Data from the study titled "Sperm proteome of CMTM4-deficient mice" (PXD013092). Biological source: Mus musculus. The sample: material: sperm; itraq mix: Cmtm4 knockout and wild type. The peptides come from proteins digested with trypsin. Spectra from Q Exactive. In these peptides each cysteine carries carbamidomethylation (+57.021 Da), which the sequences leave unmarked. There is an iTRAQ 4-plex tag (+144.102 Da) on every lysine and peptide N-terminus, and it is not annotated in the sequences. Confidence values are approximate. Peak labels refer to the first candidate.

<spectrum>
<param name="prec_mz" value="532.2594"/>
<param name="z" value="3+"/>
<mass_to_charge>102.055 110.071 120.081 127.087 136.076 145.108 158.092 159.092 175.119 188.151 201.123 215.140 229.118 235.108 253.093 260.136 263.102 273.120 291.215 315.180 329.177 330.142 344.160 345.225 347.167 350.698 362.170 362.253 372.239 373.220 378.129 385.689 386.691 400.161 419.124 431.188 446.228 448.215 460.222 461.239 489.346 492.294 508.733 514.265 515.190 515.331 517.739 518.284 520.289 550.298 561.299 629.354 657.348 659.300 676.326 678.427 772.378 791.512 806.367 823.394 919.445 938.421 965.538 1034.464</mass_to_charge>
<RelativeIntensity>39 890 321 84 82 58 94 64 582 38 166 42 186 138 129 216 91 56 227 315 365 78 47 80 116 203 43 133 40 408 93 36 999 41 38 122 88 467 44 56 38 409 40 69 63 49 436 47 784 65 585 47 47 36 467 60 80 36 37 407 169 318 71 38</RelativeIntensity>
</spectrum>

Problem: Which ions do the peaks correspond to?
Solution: 175.119 y1 +R, 347.167 y3 +GD, 448.215 y4 +T, 561.299 y5 +I, 676.326 y6 +D, 823.394 y7 +F, 938.421 y8 +D, 260.136 b1 +D, 373.220 b2 +L, 520.289 b3 +F, 657.348 b4 +H, 329.177 b4 2+, 772.378 b5 +D, 386.691 b5 2+, 919.445 b6 +F, 460.222 b6 2+, 1034.464 b7 +D, 517.739 b7 2+, 158.092 y1-NH3, 273.120 y2-NH3, 330.142 y3-NH3, 431.188 y4-NH3, 659.300 y6-NH3, 806.367 y7-NH3, 508.733 b7-H2O 2+, 345.225 a2, 492.294 a3, 629.354 a4, 201.123 internal-DI-CO, 215.140 internal-IT, 229.118 internal-DI, 235.108 internal-DF-CO, 253.093 internal-HD, 263.102 internal-DF, 378.129 internal-DFD, 400.161 internal-FHD, 515.190 internal-HDFD, 110.071 immonium H, 120.081 immonium F, 145.108 tag ion

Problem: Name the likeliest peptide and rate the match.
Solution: DLFHDFDITGDR
Certainty: firm
Alternatives: -

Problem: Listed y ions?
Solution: y1, y3, y4, y5, y6, y7 and y8.

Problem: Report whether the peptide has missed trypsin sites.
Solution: Zero missed sites.

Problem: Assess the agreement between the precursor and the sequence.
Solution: The theoretical m/z is 532.2588, which gives an error of +1.2 ppm.

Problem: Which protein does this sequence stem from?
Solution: EF-hand calcium-binding domain-containing protein 9 (Efcab9, Q9DAM2), residues 143 to 154.